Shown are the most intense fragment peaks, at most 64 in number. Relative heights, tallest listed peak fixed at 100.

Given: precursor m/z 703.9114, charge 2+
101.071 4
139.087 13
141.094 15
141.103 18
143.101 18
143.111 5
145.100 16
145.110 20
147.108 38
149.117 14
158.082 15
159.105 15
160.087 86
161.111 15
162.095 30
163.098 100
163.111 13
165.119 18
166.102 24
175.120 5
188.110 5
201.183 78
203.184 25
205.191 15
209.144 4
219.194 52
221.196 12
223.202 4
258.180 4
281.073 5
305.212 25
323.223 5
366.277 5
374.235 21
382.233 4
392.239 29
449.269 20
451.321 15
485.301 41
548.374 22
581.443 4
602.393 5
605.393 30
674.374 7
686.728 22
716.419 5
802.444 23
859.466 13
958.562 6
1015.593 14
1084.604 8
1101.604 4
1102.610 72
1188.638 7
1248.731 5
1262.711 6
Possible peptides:
1. [iTRAQ8plex]-SGPQQGPK[iTRAQ8plex] [99%]
PTMs: an iTRAQ 8-plex tag on the N-terminus and an iTRAQ 8-plex tag on K8
Molecular formula: C47[13C]14H103N17[15N]2O18
Theoretical neutral mass: 1405.8139 Da
Error: -4.0 ppm
Intensity explained: 17%
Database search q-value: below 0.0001
Residues whose order the peaks leave open: P3-Q4
Matched peaks:
101.071  imm(Q)
392.239  b1
449.269  b2
451.321  y1
548.374  y2
605.393  y3
674.374  b4
716.419  y4-NH3
802.444  b5
859.466  b6
958.562  y6
1015.593  y7

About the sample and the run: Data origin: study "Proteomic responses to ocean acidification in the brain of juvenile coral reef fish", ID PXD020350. Sample species: Acanthochromis polyacanthus. Sample conditions: material: whole brain; time: juvenile, 5 weeks old; extract: protein, tryptic peptides, SCX fractionated; mixed channels: control and elevated CO2 (short-term, long-term, inter-generational) for sensitive and tolerant parental phenotypes. Protease used: trypsin. The mass spectrometer used for acquisition was Q Exactive HF.